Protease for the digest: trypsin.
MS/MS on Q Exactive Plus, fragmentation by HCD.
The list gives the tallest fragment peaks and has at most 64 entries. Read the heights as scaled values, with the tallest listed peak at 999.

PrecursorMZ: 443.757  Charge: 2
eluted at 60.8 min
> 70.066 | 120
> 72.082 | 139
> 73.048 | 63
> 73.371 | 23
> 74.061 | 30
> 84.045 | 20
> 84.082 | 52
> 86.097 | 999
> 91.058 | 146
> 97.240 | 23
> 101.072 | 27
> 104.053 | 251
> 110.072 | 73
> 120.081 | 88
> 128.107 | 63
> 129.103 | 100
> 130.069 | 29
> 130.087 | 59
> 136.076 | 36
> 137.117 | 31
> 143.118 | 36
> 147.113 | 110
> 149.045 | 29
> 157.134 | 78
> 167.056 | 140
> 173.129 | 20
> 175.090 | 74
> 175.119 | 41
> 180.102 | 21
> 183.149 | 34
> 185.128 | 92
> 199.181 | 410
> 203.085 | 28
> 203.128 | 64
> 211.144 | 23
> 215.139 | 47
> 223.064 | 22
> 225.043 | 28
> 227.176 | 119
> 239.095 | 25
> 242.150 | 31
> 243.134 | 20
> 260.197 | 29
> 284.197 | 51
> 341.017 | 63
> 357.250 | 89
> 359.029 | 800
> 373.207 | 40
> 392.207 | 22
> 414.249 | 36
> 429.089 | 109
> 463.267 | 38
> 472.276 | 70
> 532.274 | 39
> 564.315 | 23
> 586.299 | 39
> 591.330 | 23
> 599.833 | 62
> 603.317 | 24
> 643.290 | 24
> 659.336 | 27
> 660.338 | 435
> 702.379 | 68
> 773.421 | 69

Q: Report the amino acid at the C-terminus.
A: Arginine, R.

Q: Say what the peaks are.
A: {"185.128": "y1", "373.207": "y3", "472.276": "y4", "603.317": "y5", "660.338": "y6", "773.421": "y7", "227.176": "b2", "284.197": "b3", "702.379": "b7", "199.181": "a2", "72.082": "V immonium", "74.061": "T immonium", "86.097": "L/I immonium", "104.053": "M immonium"}

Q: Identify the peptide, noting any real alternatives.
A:
* LLGMVTSR[+10.0083] 99%

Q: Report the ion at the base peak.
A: m/z 86.097 is due to L/I immonium, that is, the immonium ion of leucine or isoleucine.

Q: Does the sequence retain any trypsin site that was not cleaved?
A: No missed cleavages.

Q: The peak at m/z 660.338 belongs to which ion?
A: The m/z 660.338 peak is y6, meaning the last 6 residues (GMVTSR), charge 1+.